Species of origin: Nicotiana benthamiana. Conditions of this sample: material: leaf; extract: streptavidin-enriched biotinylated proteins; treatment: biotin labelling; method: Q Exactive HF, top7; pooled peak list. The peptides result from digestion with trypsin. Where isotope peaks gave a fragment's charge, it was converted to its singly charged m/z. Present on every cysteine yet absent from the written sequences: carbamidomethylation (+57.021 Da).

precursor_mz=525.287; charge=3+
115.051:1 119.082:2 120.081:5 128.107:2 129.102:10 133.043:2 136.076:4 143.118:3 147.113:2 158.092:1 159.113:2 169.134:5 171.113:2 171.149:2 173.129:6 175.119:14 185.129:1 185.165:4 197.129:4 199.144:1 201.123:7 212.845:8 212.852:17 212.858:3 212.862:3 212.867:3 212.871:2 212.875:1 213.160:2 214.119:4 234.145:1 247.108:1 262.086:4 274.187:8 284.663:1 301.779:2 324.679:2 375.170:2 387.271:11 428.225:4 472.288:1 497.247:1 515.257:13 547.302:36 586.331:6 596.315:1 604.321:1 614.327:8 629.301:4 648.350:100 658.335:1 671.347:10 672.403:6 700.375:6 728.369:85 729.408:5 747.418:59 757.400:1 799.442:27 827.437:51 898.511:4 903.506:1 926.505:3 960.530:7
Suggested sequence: VRGDSVGGVVTCIVR
Est. probability: 99%
Mods: only the fixed ones; Monoisotopic mass: 1572.8406 Da; Residues whose order the peaks leave open: V1-D4
Ion assignments: 175.12 is y1; 274.19 is y2; 387.27 is y3; 547.30 is y4; 648.35 is y5; 324.68 is y5++; 747.42 is y6; 903.51 is y8; 960.53 is y9; 428.23 is b4; 515.26 is b5; 614.33 is b6; 671.35 is b7; 728.37 is b8; 827.44 is b9; 926.51 is b10; 700.38 is b14++; 158.09 is y1-NH3; 729.41 is y6-H2O; 120.08 is b2-NH3++; 497.25 is b5-H2O; 596.32 is b6-H2O; 586.33 is a6; 799.44 is a9; 898.51 is a10; 115.05 is GG internal; 171.15 is VV-CO internal; 173.13 is VT-CO internal; 185.17 is IV-CO internal; 199.14 is VV internal; 201.12 is VT internal; 213.16 is IV internal; 214.12 is VGG internal; 262.09 is TC internal; 375.17 is TCI internal; 133.04 is immonium C(cam)